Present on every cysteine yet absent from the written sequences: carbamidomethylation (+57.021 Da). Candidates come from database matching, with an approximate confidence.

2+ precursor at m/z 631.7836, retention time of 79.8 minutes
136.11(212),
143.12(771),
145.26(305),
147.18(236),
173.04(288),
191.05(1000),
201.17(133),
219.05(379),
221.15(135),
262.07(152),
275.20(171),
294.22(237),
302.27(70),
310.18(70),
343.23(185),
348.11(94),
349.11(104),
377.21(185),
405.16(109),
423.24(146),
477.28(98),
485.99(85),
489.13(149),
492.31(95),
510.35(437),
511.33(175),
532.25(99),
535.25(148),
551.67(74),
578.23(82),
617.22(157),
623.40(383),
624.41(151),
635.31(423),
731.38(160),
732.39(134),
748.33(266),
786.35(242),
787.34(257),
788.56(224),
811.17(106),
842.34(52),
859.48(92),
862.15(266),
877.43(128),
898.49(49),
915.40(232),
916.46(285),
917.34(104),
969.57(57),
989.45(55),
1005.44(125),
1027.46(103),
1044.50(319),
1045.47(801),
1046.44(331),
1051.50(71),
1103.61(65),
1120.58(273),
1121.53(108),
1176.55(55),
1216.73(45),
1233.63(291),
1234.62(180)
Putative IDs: {"SMEEYISEFK": "firm, 99%"}
Elemental formula: C56H83N11O20S
Calculated mass: 1261.5537 Da
Cleavages seen: 8 of 9
Species: Danio rerio
Residues the ladder does not order: S1-M2
Peaks accounted for: 136.11 is imm Y, 147.18 is y(1), 191.05 is a(2), 201.17 is b(2)-H2O, 219.05 is b(2), 294.22 is y(2), 348.11 is b(3), 405.16 is y(3)-H2O, 423.24 is y(3), 477.28 is b(4), 492.31 is y(4)-H2O, 510.35 is y(4), 511.33 is y(4) isotope, 623.40 is y(5), 624.41 is y(5) isotope, 786.35 is y(6), 898.49 is y(7)-NH3, 915.40 is y(7), 969.57 is b(8), 1027.46 is y(8)-NH3, 1044.50 is y(8)

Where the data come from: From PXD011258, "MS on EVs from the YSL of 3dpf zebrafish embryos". Organism: Danio rerio. Sample conditions: material: extracellular vesicles. The digestion used trypsin. Spectra were acquired by HCD fragmentation; the instrument was LTQ Orbitrap. Fragments were measured at unit resolution, so match them within 0.5 m/z.